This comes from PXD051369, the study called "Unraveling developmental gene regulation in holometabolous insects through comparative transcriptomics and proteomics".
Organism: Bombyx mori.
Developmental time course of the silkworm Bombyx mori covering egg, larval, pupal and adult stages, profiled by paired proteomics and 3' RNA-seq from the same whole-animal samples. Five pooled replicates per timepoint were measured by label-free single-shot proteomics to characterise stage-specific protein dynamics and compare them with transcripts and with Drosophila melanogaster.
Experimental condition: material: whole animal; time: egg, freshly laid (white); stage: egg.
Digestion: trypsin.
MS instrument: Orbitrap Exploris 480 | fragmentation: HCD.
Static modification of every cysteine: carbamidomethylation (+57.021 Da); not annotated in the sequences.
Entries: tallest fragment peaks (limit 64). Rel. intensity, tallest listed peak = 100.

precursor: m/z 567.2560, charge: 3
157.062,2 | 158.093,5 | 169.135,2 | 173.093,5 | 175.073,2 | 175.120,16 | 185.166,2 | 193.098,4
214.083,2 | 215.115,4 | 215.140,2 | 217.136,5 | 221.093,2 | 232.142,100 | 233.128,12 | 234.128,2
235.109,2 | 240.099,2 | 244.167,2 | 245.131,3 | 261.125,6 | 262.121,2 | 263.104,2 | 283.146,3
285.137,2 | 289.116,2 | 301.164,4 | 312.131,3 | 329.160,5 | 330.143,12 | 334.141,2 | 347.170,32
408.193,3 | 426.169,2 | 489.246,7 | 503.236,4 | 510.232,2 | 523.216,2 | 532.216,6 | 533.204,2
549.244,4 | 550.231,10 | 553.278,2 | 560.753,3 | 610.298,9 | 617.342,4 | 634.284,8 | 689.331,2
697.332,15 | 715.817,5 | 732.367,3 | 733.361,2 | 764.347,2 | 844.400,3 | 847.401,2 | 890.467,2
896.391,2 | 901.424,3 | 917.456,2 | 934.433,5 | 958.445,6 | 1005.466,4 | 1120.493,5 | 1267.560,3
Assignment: ATPYFDASDDKGQER (90%)
Modified residues: none
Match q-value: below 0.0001
Source protein: Proteasome 26S non-ATPase subunit 12 (692900, Q2F5W8)
Protein's organism: Bombyx mori
Measured neutral mass: 1698.746 Da
Order taken from the database: A1-T2, G12-E14
Peak assignments:
157.062,2 none | 158.093,5 y1-NH3 | 169.135,2 none | 173.093,5 b2 | 175.073,2 none | 175.120,16 y1 | 185.166,2 none | 193.098,4 none
214.083,2 none | 215.115,4 none | 215.140,2 none | 217.136,5 none | 221.093,2 none | 232.142,100 none | 233.128,12 none | 234.128,2 none
235.109,2 none | 240.099,2 none | 244.167,2 none | 245.131,3 y4²⁺ | 261.125,6 none | 262.121,2 none | 263.104,2 none | 283.146,3 none
285.137,2 none | 289.116,2 none | 301.164,4 none | 312.131,3 none | 329.160,5 none | 330.143,12 none | 334.141,2 int. FDA | 347.170,32 none
408.193,3 int. PYF | 426.169,2 int. YFD | 489.246,7 y4 | 503.236,4 y9²⁺ | 510.232,2 none | 523.216,2 none | 532.216,6 none | 533.204,2 none
549.244,4 none | 550.231,10 none | 553.278,2 none | 560.753,3 y10²⁺ | 610.298,9 none | 617.342,4 y5 | 634.284,8 y11²⁺ | 689.331,2 none
697.332,15 none | 715.817,5 y12²⁺ | 732.367,3 y6 | 733.361,2 none | 764.347,2 y13²⁺ | 844.400,3 none | 847.401,2 y7 | 890.467,2 none
896.391,2 none | 901.424,3 none | 917.456,2 none | 934.433,5 y8 | 958.445,6 none | 1005.466,4 y9 | 1120.493,5 y10 | 1267.560,3 y11